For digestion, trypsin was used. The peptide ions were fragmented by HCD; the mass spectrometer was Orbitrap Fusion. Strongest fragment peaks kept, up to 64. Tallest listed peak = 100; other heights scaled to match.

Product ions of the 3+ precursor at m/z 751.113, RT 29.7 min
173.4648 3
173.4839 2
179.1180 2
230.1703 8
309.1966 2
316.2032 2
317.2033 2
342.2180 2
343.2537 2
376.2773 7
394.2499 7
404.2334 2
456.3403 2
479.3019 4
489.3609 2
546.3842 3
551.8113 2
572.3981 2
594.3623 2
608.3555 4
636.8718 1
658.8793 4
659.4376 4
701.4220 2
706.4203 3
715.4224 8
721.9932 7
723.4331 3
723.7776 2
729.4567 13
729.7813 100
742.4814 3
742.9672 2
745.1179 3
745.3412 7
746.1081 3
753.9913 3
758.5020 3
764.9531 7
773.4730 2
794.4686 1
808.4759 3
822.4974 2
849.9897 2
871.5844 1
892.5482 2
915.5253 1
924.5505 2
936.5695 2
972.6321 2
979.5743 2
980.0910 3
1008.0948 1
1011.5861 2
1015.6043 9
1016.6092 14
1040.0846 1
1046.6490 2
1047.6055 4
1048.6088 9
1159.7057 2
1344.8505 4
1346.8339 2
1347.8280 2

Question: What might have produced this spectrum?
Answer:
* [TMT6plex]-SSPEDK[TMT6plex]LTLVSM[Oxidation]LK[TMT6plex] - 99%

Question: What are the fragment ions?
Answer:
  376.2773 y1
  489.3609 y2
  723.4331 y4
  822.4974 y5
  753.9913 y9²⁺
  924.5505 y12²⁺
  317.2033 b1
  404.2334 b2
  551.8113 b6²⁺
  608.3555 b7²⁺
  658.8793 b8²⁺
  715.4224 b9²⁺
  764.9531 b10²⁺
  808.4759 b11²⁺
  572.3981 y3-CH4SO
  758.5020 y5-CH4SO
  871.5844 y6-CH4SO
  972.6321 y7-CH4SO
  721.9932 y9-CH4SO²⁺
  892.5482 y12-CH4SO²⁺
  706.4203 b9-H2O²⁺
  729.7813 precursor-CH4SO³⁺
  745.1179 precursor-H2O³⁺
  230.1703 cleaved tag